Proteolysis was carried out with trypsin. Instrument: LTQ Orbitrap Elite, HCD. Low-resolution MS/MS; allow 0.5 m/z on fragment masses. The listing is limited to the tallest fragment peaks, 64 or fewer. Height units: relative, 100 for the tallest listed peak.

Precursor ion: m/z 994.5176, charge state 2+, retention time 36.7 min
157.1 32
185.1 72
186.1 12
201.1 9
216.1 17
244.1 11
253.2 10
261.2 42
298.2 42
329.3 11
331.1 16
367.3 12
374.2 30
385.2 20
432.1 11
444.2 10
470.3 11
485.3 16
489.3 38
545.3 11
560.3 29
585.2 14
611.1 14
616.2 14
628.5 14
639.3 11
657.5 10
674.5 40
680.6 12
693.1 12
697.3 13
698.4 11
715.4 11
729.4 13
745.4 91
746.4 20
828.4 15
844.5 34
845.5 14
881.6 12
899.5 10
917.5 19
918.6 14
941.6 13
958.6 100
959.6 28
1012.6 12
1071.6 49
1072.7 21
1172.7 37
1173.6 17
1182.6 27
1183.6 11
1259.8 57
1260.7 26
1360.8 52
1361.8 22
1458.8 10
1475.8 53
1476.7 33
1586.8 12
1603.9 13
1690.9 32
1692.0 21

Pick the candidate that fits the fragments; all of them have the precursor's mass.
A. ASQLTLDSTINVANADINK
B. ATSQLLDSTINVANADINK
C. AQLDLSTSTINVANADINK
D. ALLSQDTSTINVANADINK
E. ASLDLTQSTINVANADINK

D. Compare the matched b and y ions: 13 for A, 13 for B, 16 for C, 22 for D and 13 for E.

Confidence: firm
Labelled peaks: 157.1 (a2) | 185.1 (b2) | 261.2 (y2) | 298.2 (b3) | 367.3 (b4-H2O) | 374.2 (y3) | 385.2 (b4) | 485.3 (a5) | 489.3 (y4) | 560.3 (y5) | 628.5 (b6) | 674.5 (y6) | 729.4 (b7) | 745.4 (y7) | 746.4 (y7 isotope) | 844.5 (y8) | 845.5 (y8 isotope) | 899.5 (b9-H2O) | 917.5 (b9) | 941.6 (y9-NH3) | 958.6 (y9) | 959.6 (y9 isotope) | 1012.6 (b10-H2O) | 1071.6 (y10) | 1072.7 (y10 isotope) | 1172.7 (y11) | 1173.6 (y11 isotope) | 1259.8 (y12) | 1260.7 (y12 isotope) | 1360.8 (y13) | 1361.8 (y13 isotope) | 1458.8 (y14-NH3) | 1475.8 (y14) | 1476.7 (y14 isotope) | 1586.8 (y15-NH3 or a16) | 1603.9 (y15) | 1690.9 (y16) | 1692.0 (y16 isotope)